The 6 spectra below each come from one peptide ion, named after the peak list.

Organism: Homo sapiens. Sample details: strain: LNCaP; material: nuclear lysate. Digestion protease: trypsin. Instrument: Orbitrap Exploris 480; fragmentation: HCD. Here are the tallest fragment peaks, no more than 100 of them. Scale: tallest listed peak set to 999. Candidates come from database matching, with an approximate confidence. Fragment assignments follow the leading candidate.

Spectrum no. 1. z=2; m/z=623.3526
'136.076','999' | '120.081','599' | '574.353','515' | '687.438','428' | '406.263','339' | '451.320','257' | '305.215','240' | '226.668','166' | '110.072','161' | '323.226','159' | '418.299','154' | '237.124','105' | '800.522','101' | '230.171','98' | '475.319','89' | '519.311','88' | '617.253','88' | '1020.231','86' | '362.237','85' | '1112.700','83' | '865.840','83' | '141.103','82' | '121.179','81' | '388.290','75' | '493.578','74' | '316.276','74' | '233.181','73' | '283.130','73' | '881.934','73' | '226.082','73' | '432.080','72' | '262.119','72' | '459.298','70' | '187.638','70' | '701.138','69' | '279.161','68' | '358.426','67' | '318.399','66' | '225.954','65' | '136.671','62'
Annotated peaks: 283.130 [y2 +TY]; 406.263 [b1 +(+304.21)-T]; 574.353 [b3 +PA]; 687.438 [b4 +I]; 800.522 [b5 +L]; 475.319 [a2]; 136.076 [imm Y]; 305.215 [whole tag]
Top hit: (+304.21)-TPAILYTY, 95%
Mods: a TMTpro tag on the N-terminus; Formula: C54[13C]7H93N9[15N]2O16; Mass error: -5.7 ppm

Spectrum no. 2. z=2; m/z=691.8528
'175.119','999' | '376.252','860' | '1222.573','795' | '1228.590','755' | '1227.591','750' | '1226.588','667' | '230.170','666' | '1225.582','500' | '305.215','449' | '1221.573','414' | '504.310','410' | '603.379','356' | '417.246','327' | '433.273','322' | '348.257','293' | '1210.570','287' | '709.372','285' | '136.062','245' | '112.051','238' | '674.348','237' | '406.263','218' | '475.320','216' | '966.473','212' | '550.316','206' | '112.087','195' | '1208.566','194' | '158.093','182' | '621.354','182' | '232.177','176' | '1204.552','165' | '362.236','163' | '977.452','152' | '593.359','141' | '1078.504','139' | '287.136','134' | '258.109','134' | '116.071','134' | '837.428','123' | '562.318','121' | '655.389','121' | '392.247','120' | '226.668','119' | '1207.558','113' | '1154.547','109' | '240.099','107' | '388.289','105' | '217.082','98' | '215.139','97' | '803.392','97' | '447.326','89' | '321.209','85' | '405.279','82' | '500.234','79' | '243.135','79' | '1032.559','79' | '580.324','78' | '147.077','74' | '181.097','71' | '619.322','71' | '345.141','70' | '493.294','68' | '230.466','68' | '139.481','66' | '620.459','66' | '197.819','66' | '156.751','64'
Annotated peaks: 175.119 [y1 +R]; 417.246 [y3 +LE]; 674.348 [y5 +QE]; 803.392 [y6 +E]; 977.452 [y8 +SS]; 406.263 [b1 +(+304.21)-T]; 493.294 [b2 +S]; 580.324 [b3 +S]; 709.372 [b4 +E]; 837.428 [b5 +Q]; 966.473 [b6 +E]; 158.093 [y1-NH3]; 287.136 [y2-NH3]; 562.318 [b3-H2O]; 345.141 [int SEQ]; 500.234 [int EQEL]; 112.087 [imm R-NH3]; 305.215 [whole tag]
Top hit: (+304.21)-TSSEQELER, 99%
Mods: a TMTpro tag on the N-terminus; Formula: C50[13C]7H96N14[15N]2O23; Mass error: -7.2 ppm

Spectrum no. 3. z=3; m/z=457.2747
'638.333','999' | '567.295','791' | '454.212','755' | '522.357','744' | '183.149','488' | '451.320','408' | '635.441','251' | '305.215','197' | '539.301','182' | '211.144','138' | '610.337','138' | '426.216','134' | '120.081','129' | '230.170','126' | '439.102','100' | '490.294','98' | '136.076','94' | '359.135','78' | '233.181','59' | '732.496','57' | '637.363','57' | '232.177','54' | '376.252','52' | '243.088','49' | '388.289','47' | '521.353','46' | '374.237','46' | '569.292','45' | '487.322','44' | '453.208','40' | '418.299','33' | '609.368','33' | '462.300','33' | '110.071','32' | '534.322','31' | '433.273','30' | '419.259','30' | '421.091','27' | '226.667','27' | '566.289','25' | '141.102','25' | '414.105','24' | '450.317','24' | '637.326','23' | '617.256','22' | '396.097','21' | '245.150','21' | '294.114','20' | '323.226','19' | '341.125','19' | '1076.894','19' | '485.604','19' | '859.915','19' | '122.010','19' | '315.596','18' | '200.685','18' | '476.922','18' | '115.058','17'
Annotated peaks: 451.320 [y1 +K(+304.21)]; 522.357 [y2 +A]; 635.441 [y3 +L]; 732.496 [y4 +P]; 454.212 [b1 +(+304.21)-C(+45.99)]; 567.295 [b2 +L]; 638.333 [b3 +A]; 426.216 [a1]; 539.301 [a2]; 610.337 [a3]; 183.149 [int PL-CO]; 211.144 [int PL]; 305.215 [whole tag]
Top hit: (+304.21)-C(+45.99)LAPLAK(+304.21), 99%
Mods: a TMTpro tag on the N-terminus, methylthio (MMTS) blocking on C1 and a TMTpro tag on K7; Formula: C49[13C]14H110N10[15N]4O14S2; Mass error: -7.0 ppm

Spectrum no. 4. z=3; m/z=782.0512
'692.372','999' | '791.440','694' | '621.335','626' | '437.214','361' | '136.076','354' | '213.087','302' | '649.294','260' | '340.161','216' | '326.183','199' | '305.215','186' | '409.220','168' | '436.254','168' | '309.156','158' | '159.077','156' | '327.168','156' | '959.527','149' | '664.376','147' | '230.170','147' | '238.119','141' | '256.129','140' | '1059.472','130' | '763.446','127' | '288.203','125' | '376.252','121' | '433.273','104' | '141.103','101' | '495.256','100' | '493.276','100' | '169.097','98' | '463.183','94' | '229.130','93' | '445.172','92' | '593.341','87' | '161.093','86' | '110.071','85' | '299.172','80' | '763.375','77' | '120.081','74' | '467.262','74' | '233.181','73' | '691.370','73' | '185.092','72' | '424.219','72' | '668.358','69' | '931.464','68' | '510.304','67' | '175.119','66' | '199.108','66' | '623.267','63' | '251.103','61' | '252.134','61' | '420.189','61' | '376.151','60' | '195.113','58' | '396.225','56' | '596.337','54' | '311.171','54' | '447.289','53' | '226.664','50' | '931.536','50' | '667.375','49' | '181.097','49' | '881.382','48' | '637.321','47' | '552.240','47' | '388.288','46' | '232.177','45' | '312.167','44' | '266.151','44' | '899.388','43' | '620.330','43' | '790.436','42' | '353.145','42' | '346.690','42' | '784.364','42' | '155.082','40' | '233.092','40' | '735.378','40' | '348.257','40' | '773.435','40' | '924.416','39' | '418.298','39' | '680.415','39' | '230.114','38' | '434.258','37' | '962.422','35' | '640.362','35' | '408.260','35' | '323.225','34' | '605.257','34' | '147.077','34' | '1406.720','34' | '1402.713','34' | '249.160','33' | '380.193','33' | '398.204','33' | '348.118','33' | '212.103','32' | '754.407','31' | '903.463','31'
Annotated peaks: 161.093 [y2 +AA]; 623.267 [y6]; 962.422 [y10]; 1059.472 [y11 +P]; 436.254 [b1 +(+304.21)-M]; 493.276 [b2 +G]; 621.335 [b3 +Q]; 692.372 [b4 +A]; 791.440 [b5 +V]; 959.527 [b7 +PA]; 230.114 [y3-H2O]; 605.257 [y6-H2O]; 773.435 [b5-H2O]; 408.260 [a1]; 593.341 [a3]; 664.376 [a4]; 763.446 [a5]; 931.536 [a7]; 212.103 [int PGG]; 238.119 [int PTG-H2O]; 252.134 [int PPG]; 256.129 [int PTG]; 266.151 [int PAP]; 299.172 [int QAV]; 309.156 [int PPGG]; 327.168 [int APTG]; 340.161 [int PGGQ]; 376.151 [int PDY]; 396.225 [int QAVP]; 424.219 [int PAPTG]; 437.214 [int PPGGQ]; 463.183 [int PDYS]; 495.256 [int PAPTGA]; 552.240 [int PGGQPD]; 136.076 [imm Y]; 305.215 [whole tag]
Top hit: (+304.21)-MGQAVPAPTGAPPGGQPDYSAA, 90%
Mods: a TMTpro tag on the N-terminus; Formula: C96[13C]7H159N25[15N]2O33S; Mass error: -7.3 ppm

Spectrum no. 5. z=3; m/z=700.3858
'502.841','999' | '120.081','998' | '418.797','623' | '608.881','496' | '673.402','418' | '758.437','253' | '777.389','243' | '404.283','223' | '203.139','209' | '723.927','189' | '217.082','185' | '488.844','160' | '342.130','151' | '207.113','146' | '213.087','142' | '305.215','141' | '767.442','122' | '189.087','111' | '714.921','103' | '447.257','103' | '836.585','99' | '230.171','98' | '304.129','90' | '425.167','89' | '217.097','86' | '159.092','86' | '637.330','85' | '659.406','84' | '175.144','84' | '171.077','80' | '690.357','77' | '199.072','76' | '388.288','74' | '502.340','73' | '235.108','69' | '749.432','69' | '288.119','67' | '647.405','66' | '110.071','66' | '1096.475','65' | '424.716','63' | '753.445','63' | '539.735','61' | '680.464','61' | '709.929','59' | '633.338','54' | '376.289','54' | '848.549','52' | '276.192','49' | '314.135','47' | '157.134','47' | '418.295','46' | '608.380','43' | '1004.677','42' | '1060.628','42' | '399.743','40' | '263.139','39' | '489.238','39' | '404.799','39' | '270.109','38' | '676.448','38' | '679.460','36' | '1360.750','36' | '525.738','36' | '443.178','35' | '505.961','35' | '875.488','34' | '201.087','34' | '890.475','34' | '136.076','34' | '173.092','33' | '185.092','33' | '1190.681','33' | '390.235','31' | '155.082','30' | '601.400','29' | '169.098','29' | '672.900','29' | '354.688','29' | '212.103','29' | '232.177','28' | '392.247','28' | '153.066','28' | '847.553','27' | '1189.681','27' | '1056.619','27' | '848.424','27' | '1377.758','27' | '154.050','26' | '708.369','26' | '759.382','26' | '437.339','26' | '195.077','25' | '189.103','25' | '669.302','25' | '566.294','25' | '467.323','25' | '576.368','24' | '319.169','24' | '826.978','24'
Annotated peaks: 203.139 [y2 +AL]; 404.283 [b1 +(+304.21)-V]; 836.585 [b2 +K(+304.21)]; 418.797 [b2++]; 467.323 [b3++ +P]; 1004.677 [b4 +A]; 502.841 [b4++]; 608.881 [b6++ +PD]; 673.402 [b7++ +E]; 723.927 [b8++ +T]; 767.442 [b9++ +S]; 714.921 [b8-H2O++]; 758.437 [b9-H2O++]; 875.488 [b11-H2O++]; 376.289 [a1]; 169.098 [int PA]; 171.077 [int TS-H2O]; 173.092 [int EA-CO]; 185.092 [int PD-CO]; 189.087 [int TS]; 199.072 [int SE-H2O]; 201.087 [int EA]; 207.113 [int SF-CO]; 213.087 [int PD]; 217.082 [int SE]; 217.097 [int SF-H2O]; 235.108 [int SF]; 270.109 [int SEA-H2O]; 288.119 [int SEA]; 342.130 [int PDE]; 443.178 [int PDET]; 601.400 [int K(+304.21)PA]; 120.081 [imm F]; 305.215 [whole tag]
Top hit: (+304.21)-VK(+304.21)PAPDETSFSEAL, 99%
Mods: a TMTpro tag on the N-terminus and a TMTpro tag on K2; Formula: C82[13C]14H153N17[15N]4O30; Mass error: -4.2 ppm

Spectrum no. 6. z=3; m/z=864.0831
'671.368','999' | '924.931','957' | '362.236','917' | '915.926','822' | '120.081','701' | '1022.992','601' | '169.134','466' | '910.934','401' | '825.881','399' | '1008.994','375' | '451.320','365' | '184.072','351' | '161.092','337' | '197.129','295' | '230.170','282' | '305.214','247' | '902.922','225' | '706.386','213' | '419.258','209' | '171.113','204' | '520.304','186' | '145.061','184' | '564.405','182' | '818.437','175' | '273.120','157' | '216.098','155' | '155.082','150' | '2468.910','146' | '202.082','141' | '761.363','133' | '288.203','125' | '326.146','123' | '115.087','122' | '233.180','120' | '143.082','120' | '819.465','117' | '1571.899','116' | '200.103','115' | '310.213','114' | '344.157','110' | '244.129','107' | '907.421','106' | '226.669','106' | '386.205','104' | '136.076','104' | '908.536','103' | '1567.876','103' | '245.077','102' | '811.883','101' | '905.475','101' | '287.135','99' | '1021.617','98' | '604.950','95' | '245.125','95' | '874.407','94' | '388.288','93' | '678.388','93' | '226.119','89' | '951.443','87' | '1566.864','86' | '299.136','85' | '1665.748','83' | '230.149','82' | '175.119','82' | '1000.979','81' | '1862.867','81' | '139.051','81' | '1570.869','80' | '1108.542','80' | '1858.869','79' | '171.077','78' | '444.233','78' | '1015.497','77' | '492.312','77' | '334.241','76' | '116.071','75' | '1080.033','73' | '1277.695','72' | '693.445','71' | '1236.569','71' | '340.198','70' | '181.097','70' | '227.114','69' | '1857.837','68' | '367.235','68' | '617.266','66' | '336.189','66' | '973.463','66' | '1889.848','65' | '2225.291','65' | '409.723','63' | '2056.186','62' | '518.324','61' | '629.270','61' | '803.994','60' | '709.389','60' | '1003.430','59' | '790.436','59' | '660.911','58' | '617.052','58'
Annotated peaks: 161.092 [y2 +AA]; 362.236 [b1 +(+304.21)-G]; 671.368 [b4 +PPD]; 818.437 [b5 +F]; 905.475 [b6 +S]; 1236.569 [b9 +SDE]; 761.363 [b11++ +ER]; 825.881 [b12++ +E]; 874.407 [b13++ +P]; 924.931 [b14++ +T]; 973.463 [b15++ +P]; 1022.992 [b16++ +V]; 143.082 [y2-H2O]; 951.443 [y19-H2O++]; 915.926 [b14-H2O++]; 334.241 [a1]; 790.436 [a5]; 184.072 [int GSG-H2O]; 200.103 [int GAA]; 202.082 [int GSG]; 216.098 [int SGA]; 273.120 [int GSGA]; 287.135 [int SGAA]; 310.213 [int PVL]; 367.235 [int PVLG]; 120.081 [imm F]; 305.214 [whole tag]
Top hit: (+304.21)-GPPDFSSDEEREPTPVLGSGAAA, 99%
Mods: a TMTpro tag on the N-terminus; Formula: C105[13C]7H173N27[15N]2O41; Mass error: -9.4 ppm